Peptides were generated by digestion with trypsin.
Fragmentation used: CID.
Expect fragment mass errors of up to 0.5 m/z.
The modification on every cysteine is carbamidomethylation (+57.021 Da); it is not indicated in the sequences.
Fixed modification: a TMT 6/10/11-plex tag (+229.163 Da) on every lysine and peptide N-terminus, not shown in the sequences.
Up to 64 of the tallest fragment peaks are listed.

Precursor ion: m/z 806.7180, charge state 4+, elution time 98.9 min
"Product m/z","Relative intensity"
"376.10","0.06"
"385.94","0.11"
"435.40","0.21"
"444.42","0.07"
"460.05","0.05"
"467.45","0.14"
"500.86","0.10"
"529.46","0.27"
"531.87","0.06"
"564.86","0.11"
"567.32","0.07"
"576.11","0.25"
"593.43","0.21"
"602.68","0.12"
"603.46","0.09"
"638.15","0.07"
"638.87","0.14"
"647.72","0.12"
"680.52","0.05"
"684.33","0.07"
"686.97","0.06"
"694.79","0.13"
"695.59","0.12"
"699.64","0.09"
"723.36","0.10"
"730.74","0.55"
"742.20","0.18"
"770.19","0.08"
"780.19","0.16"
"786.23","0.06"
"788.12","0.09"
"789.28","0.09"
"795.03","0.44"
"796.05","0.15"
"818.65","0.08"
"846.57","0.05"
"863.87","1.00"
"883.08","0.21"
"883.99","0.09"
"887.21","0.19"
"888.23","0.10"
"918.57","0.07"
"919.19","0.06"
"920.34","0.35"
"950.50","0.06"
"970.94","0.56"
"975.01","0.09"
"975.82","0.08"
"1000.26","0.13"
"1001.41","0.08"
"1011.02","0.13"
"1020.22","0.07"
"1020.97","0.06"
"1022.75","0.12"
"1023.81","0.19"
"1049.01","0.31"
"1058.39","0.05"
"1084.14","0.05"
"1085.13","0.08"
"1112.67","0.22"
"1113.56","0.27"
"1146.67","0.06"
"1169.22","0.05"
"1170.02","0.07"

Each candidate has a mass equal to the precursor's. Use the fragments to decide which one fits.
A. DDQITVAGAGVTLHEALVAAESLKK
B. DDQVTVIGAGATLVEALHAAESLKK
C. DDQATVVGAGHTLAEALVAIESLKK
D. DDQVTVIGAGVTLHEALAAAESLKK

Best fit: D
The counts of b and y ions that match are 10 for A, 23 for B, 9 for C and 36 for D.

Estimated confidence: firm, 99%
Assigned peaks: 863.87 y12++, 970.94 y14++, 730.74 y10++, 795.03 y11++, 920.34 y13++, 1049.01 y16++, 1112.67 y18++, 883.08 b15++, 780.19 y19+++, 467.45 y4++, 1011.02 b18++ or y15-H2O++, 647.72 y14+++, 723.36 y17+++, 699.64 y16+++, 975.01 b17++, 818.65 b14++, 918.57 b16++, 1020.22 y15++, 567.32 y6++, 684.33 b12-H2O++, 531.87 y5++, 376.10 y1+, 846.57 y3+, 460.05 b2+, 1169.22 y19++, 1084.14 y17++